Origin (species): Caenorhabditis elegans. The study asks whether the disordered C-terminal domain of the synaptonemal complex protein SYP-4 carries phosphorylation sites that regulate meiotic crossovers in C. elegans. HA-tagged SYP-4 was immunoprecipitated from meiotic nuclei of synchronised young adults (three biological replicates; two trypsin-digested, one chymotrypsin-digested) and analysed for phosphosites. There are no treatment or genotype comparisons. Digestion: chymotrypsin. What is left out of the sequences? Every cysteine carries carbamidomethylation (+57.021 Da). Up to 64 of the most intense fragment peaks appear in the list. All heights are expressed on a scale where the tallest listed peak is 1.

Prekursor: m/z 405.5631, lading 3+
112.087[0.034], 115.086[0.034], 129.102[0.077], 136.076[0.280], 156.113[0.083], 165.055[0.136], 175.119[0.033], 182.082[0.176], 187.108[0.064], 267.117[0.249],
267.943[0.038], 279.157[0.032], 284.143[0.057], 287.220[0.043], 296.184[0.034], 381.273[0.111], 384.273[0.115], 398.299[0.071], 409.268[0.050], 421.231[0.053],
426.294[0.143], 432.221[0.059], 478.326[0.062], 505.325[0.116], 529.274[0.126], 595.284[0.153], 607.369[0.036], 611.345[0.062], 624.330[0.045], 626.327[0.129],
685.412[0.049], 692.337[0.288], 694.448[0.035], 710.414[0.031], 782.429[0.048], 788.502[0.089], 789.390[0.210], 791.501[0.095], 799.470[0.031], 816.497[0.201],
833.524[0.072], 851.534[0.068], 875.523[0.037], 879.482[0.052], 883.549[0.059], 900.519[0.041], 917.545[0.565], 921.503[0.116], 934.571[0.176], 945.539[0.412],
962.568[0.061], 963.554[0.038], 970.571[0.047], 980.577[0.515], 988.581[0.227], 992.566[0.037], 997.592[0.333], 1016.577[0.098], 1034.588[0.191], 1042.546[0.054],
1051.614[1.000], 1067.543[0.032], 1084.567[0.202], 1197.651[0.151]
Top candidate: LRRPPGREAY (0.99)
Molecular formula: C53H87N19O14 | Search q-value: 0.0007 | Measured neutral mass: 1213.667 Da | Residues the ladder does not order: L1-R3, G6-R7
Ion assignments:
mz,ion
112.087,imm R-NH3
136.076,imm Y
182.082,y1
398.299,a3
409.268,b3-NH3
426.294,b3
595.284,y5
692.337,y6
789.390,y7
816.497,b7-NH3
833.524,b7
934.571,a8
945.539,b8-NH3
962.568,b8
1016.577,b9-NH3
1084.567,y9-NH3